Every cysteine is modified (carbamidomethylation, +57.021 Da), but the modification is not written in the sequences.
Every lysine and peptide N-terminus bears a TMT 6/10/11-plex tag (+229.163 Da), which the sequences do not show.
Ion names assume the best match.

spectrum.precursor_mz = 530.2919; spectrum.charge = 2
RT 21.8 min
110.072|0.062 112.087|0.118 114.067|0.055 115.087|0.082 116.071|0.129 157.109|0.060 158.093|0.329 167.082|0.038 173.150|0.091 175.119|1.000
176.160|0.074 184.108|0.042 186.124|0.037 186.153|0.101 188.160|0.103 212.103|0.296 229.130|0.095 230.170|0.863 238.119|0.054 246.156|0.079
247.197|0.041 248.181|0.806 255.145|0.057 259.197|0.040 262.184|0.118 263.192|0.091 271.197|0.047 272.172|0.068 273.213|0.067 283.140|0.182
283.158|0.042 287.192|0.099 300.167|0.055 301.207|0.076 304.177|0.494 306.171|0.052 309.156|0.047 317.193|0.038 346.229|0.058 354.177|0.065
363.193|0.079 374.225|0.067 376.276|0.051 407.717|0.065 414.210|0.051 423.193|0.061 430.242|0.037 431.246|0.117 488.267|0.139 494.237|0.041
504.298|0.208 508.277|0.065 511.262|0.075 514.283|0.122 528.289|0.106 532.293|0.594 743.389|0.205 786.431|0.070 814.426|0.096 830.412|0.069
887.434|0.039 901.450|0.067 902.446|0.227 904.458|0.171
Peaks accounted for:
- 175.119: y1
- 246.156: y2
- 317.193: y3
- 528.289: y5
- 287.192: b1
- 374.225: b2
- 431.246: b3
- 532.293: b4
- 743.389: b6
- 814.426: b7
- 157.109: y1-H2O
- 158.093: y1-NH3
- 229.130: y2-NH3
- 300.167: y3-NH3
- 414.210: y4-NH3
- 511.262: y5-NH3
- 514.283: b4-H2O
- 259.197: a1
- 346.229: a2
- 504.298: a4
- 786.431: a7
- 283.140: int PNA
- 354.177: int PNAA
- 112.087: R-NH3 immonium
- 230.170: tag ion
Possible identities:
1) GSGTPNAAR (very strong, 99%)
Error: +2.0 ppm
Intensity explained: 53%
Bonds covered: 7 of 8
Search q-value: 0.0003
Protein match: 50S ribosomal protein L11, chloroplastic (EHUX00137_LOCUS15802, R1FXR7)
Protein positions: 132-140
Measured neutral mass: 1058.569 Da

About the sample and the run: Sample origin: Emiliania huxleyi. The digesting enzyme was trypsin. Acquisition: HCD on Q Exactive HF.